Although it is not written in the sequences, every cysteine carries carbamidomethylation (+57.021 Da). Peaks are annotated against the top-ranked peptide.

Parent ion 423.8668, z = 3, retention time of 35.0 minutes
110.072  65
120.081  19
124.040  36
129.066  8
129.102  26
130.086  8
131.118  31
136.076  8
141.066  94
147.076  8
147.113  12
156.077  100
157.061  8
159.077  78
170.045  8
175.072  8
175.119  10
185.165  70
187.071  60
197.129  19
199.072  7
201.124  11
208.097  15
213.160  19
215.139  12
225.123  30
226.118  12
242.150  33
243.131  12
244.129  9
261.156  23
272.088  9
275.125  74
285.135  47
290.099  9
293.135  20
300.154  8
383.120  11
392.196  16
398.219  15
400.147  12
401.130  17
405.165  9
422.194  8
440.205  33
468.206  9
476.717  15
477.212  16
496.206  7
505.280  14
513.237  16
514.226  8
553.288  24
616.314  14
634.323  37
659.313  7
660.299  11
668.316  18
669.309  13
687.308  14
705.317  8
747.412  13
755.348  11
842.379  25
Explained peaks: 156.077 [y1 +H], 293.135 [y2 +H], 440.205 [y3 +F], 553.288 [y4 +L], 668.316 [y5 +D], 755.348 [y6 +S], 842.379 [y7 +S], 187.071 [b2 +GE], 300.154 [b3 +L], 275.125 [y2-H2O], 422.194 [y3-H2O], 476.717 [y8-H2O(2+)], 477.212 [y8-NH3(2+)], 159.077 [a2], 272.088 [internal-SSD-H2O], 290.099 [internal-SSD], 398.219 [internal-LFH], 110.072 [H immonium], 120.081 [F immonium]
Interpretation: GELQSSDLFHH - very high
Mods: none; Cleavages seen: 9 of 10; Residues the ladder does not order: G1-E2

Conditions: Taxonomy: Homo sapiens. Peptide fragmentation: HCD.